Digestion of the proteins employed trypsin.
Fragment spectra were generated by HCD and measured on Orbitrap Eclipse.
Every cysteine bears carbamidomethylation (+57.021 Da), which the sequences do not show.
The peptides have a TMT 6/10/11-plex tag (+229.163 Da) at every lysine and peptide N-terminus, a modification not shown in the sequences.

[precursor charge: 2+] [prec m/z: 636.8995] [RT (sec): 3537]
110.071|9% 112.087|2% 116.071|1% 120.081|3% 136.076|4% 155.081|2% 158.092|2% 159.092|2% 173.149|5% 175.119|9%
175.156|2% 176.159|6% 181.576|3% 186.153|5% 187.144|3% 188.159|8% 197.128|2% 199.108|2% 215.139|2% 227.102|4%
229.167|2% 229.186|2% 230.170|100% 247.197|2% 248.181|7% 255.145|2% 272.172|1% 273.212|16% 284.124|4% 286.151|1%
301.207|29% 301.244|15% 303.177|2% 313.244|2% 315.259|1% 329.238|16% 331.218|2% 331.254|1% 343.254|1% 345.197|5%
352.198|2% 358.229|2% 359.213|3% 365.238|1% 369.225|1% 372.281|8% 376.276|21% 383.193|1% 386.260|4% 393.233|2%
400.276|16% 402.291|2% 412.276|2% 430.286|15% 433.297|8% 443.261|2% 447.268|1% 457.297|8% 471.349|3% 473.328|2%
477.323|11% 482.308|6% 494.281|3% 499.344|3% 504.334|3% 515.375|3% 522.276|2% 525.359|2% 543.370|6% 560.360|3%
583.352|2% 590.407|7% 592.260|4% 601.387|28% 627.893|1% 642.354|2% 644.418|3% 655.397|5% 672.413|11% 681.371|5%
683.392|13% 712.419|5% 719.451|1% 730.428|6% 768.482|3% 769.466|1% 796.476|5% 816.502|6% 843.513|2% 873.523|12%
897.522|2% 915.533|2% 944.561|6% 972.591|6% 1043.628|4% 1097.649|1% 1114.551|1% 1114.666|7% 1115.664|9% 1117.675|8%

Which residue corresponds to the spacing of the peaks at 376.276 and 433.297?
Gap 57.021: glycine (G), residue mass 57.021.

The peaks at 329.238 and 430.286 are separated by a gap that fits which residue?
The spacing comes out at 101.048. That corresponds to threonine (T), residue mass 101.048.

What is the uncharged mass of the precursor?
Multiplying (m/z − 1.00728) by 2 gives a neutral mass of 1271.784 Da.

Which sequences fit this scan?
VTIEPAGK
Chance of being right: 99%

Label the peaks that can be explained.
376.276	y1
433.297	y2
504.334	y3
601.387	y4
730.428	y5
843.513	y6
944.561	y7
329.238	b1
430.286	b2
543.370	b3
672.413	b4
769.466	b5
897.522	b7
712.419	y5-H2O
412.276	b2-H2O
525.359	b3-H2O
301.244	a1
402.291	a2
515.375	a3
644.418	a4
627.893	parent-H2O^2
230.170	tag ion
Another precursor seems to contribute: AVGPEITK (2+, m/z 636.90): b2 400.276, b3 457.297, y2 477.323, y3 590.407, b5 683.392, y4 719.451, b6 796.476, y5 816.502, y6 873.523, y7 972.591